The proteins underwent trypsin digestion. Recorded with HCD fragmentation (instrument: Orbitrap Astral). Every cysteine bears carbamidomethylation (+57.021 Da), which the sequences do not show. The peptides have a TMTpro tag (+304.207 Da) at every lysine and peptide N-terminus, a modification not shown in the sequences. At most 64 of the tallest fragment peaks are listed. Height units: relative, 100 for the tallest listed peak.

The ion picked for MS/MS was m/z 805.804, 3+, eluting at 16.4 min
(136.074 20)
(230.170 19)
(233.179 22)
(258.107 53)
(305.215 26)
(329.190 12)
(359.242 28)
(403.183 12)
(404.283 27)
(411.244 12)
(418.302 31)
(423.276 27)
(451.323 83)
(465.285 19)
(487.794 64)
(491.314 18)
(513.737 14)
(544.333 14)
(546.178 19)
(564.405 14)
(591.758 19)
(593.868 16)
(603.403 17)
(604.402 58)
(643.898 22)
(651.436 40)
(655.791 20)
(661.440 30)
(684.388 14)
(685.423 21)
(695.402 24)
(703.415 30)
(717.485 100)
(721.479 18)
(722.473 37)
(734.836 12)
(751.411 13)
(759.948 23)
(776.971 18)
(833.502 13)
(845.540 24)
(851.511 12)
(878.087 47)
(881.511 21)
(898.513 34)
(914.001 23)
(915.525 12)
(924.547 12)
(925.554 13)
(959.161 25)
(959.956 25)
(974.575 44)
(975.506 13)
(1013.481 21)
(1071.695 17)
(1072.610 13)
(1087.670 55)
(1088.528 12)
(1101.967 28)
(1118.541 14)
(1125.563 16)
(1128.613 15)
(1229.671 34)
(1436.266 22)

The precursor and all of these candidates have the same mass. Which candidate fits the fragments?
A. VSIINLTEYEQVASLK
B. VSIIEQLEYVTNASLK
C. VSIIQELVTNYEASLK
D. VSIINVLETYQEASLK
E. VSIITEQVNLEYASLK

C = VSIIQELVTNYEASLK. Matched b and y ions per candidate: 8 for A, 10 for B, 14 for C, 9 for D and 8 for E.

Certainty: confident, 99%
Annotated peaks: 136.07 immonium Y; 305.22 cleaved tag; 404.28 b1+; 451.32 y1+; 491.31 b2+; 564.41 y2+; 604.40 b3+; 651.44 y3+; 717.49 b4+; 722.47 y4+; 833.50 y5-H2O+; 845.54 b5+; 851.51 y5+; 974.58 b6+; 1087.67 b7+; 1128.61 y7+; 1229.67 y8+